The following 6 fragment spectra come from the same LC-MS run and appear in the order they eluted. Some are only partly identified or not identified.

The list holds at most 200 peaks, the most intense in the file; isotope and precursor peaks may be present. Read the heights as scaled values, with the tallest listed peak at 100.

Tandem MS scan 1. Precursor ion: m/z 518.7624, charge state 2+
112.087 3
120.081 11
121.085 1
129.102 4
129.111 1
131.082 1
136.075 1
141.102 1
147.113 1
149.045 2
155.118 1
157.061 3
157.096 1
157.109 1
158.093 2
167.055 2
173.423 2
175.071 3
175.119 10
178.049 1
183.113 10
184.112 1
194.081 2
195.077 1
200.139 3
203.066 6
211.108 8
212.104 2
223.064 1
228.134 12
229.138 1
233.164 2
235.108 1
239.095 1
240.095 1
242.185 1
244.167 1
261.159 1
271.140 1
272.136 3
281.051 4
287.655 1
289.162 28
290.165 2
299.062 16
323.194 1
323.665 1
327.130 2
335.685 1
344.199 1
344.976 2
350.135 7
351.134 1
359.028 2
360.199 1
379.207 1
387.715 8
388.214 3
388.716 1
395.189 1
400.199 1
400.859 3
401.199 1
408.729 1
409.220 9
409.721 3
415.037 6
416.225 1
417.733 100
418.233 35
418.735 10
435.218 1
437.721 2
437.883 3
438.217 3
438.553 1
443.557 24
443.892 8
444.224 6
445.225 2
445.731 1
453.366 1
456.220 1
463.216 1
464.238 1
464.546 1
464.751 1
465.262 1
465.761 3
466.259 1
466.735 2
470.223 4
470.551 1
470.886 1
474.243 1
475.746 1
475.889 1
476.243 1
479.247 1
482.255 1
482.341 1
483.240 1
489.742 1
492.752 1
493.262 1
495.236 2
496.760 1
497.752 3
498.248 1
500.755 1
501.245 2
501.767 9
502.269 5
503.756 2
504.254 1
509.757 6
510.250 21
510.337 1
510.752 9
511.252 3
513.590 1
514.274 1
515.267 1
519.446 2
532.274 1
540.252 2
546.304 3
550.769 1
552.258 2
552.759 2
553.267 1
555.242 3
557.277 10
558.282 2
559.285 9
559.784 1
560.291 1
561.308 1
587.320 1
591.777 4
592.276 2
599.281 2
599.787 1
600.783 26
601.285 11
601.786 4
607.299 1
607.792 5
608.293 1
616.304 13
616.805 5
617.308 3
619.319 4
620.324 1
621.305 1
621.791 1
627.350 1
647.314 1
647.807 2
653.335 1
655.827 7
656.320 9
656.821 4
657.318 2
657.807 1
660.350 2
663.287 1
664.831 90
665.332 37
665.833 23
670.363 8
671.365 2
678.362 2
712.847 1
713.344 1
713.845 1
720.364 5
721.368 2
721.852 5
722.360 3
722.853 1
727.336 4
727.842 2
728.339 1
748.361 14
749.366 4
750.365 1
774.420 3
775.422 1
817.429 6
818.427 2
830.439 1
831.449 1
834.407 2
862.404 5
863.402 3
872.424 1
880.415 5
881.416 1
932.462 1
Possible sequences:
- SDFLRENR, probability 0.85
Chemical formula: C43H69N15O15
What each peak is: imm R-NH3 112.087, imm F 120.081, imm F iso1 121.085, y1-H2O 157.109, y1-NH3 158.093, a2 175.071, y1 175.119, b2 203.066, y2-NH3 272.136, y4++ 287.655, y2 289.162, y2 iso1 290.165, y5-NH3++ 335.685, y5++ 344.199, b3 350.135, y6-H2O++ 408.729, y6-NH3++ 409.220, y6-NH3++ iso1 409.721, y6++ 417.733, y6++ iso1 418.233, y6++ iso2 418.735, b4 463.216, y7-NH3++ 466.735, precursor-H2O++ 509.757, precursor-NH3++ 510.250, precursor-NH3++ iso1 510.752, precursor-NH3++ iso2 511.252, FLRE internal 546.304, y4-NH3 557.277, y4-NH3 iso1 558.282, b5 619.319, b5 iso1 620.324, y5-NH3 670.363, y5-NH3 iso1 671.365, a6 720.364, a6 iso1 721.368, b6 748.361, b6 iso1 749.366, b6 iso2 750.365, y6-NH3 817.429, y6-NH3 iso1 818.427, a7 834.407, b7 862.404, b7 iso1 863.402, y7-NH3 932.462

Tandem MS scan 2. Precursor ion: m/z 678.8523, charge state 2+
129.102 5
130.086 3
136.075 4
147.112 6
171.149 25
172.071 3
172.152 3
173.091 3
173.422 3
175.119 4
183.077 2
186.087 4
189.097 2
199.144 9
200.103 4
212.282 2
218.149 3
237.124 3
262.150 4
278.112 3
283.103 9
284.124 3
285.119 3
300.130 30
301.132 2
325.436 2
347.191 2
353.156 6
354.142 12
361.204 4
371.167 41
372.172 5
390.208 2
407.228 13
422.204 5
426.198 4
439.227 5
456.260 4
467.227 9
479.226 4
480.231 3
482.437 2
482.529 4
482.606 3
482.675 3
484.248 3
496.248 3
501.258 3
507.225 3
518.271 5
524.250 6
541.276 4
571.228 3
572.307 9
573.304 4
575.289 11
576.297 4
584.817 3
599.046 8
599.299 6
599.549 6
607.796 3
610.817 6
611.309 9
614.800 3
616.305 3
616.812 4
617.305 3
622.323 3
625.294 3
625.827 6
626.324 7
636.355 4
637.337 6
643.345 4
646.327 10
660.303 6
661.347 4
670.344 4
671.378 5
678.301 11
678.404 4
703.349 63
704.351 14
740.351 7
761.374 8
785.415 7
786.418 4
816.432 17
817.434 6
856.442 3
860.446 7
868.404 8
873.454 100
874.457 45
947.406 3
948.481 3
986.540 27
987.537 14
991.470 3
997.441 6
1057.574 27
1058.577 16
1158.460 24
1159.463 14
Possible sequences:
- NGQPVKASAGQGSR, probability 0.55
What each peak is: b2 172.071, y1 175.119, y2 262.150, b3-NH3 283.103, b3 300.130, b3 iso1 301.132, b5-NH3 479.226, b5 496.248, y6 575.289, y6 iso1 576.297, precursor-NH3++ 670.344, y11 1057.574, y11 iso1 1058.577

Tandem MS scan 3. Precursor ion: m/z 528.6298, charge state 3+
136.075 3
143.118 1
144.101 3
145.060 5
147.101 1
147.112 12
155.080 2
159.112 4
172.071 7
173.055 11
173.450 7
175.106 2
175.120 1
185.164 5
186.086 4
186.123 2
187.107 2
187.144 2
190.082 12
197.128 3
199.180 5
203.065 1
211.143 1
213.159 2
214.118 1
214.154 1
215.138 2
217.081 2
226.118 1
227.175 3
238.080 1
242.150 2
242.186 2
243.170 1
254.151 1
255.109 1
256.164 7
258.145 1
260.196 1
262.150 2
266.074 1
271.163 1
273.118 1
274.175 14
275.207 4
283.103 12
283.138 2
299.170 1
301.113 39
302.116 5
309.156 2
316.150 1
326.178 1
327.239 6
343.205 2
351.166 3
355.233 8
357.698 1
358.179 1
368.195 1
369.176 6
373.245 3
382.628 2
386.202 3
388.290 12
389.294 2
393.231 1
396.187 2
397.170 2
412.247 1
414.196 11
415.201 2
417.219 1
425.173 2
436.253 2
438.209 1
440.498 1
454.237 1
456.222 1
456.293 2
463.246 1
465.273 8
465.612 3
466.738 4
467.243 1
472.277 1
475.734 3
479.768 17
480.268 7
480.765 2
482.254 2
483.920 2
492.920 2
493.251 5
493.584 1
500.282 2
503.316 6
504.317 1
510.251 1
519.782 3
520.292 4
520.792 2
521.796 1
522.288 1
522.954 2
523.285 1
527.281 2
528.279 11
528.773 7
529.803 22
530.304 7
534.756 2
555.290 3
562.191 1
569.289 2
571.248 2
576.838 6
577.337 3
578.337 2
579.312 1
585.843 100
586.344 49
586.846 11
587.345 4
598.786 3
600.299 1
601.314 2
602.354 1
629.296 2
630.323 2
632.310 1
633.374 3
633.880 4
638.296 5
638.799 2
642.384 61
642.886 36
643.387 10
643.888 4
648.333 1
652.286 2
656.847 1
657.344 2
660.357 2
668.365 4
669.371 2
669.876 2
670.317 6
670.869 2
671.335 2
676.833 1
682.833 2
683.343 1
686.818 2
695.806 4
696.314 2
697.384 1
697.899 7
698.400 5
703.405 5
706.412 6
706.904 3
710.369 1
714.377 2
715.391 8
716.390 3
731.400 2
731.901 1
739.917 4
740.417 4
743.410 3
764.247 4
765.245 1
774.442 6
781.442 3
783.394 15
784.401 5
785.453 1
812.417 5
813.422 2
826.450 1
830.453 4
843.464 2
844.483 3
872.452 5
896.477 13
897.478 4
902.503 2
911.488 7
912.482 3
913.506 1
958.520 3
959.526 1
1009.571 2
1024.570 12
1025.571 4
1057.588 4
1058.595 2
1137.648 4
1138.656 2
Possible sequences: not identified

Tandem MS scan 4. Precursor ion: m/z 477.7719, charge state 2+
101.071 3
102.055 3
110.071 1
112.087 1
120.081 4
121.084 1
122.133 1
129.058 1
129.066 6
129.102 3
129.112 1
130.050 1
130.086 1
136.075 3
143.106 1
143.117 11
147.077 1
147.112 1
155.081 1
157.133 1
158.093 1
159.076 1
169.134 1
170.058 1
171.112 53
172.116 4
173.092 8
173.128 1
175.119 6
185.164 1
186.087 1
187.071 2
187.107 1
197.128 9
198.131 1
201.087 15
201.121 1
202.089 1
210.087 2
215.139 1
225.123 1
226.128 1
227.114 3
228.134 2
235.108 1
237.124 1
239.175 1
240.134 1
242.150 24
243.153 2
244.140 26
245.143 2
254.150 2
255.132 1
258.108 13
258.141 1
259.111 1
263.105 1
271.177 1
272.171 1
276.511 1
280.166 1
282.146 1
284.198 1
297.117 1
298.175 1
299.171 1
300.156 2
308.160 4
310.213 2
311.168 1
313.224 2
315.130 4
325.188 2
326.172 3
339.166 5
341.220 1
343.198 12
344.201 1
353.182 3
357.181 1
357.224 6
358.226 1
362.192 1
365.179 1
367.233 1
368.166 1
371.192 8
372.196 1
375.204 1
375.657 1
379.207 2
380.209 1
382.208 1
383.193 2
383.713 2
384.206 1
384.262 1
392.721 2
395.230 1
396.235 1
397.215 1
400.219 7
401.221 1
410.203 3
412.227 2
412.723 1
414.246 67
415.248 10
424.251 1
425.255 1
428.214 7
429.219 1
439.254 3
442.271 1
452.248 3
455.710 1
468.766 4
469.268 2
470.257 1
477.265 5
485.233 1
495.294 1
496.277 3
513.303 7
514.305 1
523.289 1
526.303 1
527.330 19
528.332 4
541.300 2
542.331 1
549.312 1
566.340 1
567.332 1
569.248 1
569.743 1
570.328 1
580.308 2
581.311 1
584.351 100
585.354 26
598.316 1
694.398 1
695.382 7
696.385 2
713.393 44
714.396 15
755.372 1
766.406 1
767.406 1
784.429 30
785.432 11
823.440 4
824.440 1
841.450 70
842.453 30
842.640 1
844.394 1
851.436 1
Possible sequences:
- LGAPLQAER, probability 0.30
What each peak is: imm Q 101.071, imm E 102.055, imm R-NH3 112.087, a2 143.117, y1-NH3 158.093, b2 171.112, b2 iso1 172.116, y1 175.119, b3 242.150, b3 iso1 243.153, y7-H2O++ 383.713, y7-NH3++ 384.206, y7++ 392.721, y8-H2O++ 412.227, precursor-H2O++ 468.766, precursor-H2O++ iso1 469.268, y6-H2O 695.382, y6-H2O iso1 696.385, y6 713.393, y6 iso1 714.396, y7 784.429, y7 iso1 785.432, y8-H2O 823.440, y8-H2O iso1 824.440, y8 841.450, y8 iso1 842.453

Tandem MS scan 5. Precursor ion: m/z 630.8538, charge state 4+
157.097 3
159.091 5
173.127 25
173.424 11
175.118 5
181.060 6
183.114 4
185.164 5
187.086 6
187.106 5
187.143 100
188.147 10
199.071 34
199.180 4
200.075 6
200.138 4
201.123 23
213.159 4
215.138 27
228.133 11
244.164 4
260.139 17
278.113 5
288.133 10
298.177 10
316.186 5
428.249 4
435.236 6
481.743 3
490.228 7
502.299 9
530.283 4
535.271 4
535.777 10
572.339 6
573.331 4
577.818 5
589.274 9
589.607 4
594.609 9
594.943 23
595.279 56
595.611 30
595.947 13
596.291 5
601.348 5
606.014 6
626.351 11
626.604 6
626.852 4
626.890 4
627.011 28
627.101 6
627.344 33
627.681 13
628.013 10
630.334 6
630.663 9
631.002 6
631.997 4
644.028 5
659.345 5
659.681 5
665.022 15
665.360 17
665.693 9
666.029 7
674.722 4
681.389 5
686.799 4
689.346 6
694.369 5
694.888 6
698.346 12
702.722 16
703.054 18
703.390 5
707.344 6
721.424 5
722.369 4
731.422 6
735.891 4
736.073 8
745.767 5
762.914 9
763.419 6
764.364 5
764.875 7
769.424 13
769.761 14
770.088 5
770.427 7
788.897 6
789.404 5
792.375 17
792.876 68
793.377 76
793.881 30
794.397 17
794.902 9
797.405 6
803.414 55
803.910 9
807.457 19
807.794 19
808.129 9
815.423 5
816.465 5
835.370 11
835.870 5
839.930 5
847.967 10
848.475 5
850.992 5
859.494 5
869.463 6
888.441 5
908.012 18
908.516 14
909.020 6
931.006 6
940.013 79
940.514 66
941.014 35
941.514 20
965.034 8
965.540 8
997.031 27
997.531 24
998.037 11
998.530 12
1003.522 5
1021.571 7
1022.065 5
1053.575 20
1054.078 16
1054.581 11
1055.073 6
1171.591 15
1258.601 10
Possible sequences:
- TLTVINPSGLHLRPAGVLSQTAM[Oxidation]K, probability 0.70
What each peak is: a2 187.143, a2 iso1 188.147, b2 215.138, AGV internal 228.133, b3-H2O 298.177, b3 316.186, TVIN internal 428.249, precursor-H2O++++ 626.351, precursor-NH3++++ 626.604, precursor-NH3++++ iso1 626.852, y18+++ 627.011, precursor-NH3++++ iso2 627.101, y18+++ iso1 627.344, y18+++ iso2 627.681, y18+++ iso3 628.013, y19+++ 665.022, y19+++ iso1 665.360, y19+++ iso2 665.693, y19+++ iso3 666.029, y20+++ 702.722, y20+++ iso1 703.054, y20+++ iso2 703.390, b7-H2O 721.424, y14++ 762.914, y14++ iso1 763.419, y22+++ 769.424, y22+++ iso1 769.761, y7 794.397, y16++ 847.967, y16++ iso1 848.475, y18-CH4SO++ 908.012, y18-CH4SO++ iso1 908.516, y18-CH4SO++ iso2 909.020, y18-H2O++ 931.006, y18++ 940.013, y18++ iso1 940.514, y18++ iso2 941.014, y18++ iso3 941.514, y19-CH4SO++ 965.034, y19-CH4SO++ iso1 965.540, y19++ 997.031, y19++ iso1 997.531, y19++ iso2 998.037, y19++ iso3 998.530, y10-H2O 1003.522, y20-CH4SO++ 1021.571, y20-CH4SO++ iso1 1022.065, y20++ 1053.575, y20++ iso1 1054.078, y11-CH4SO 1054.581

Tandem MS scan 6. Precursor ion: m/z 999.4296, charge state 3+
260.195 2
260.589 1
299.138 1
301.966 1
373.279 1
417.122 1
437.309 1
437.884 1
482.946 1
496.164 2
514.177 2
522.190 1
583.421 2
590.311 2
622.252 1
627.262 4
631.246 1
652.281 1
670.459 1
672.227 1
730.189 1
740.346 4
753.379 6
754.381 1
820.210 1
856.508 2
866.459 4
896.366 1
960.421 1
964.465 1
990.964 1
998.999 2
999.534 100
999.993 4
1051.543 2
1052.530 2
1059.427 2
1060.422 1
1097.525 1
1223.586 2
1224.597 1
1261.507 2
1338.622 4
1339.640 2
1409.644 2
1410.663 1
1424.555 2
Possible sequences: unassigned

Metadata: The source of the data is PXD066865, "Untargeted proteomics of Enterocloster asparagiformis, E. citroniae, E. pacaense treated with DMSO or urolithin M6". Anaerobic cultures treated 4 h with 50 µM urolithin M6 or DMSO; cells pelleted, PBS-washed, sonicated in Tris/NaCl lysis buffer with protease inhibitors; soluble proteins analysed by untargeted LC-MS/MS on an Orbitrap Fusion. Experimental condition: material: cell lysate; treatment: vehicle (DMSO); time: 4 h. Cleaved with trypsin. Instrument | Orbitrap Fusion.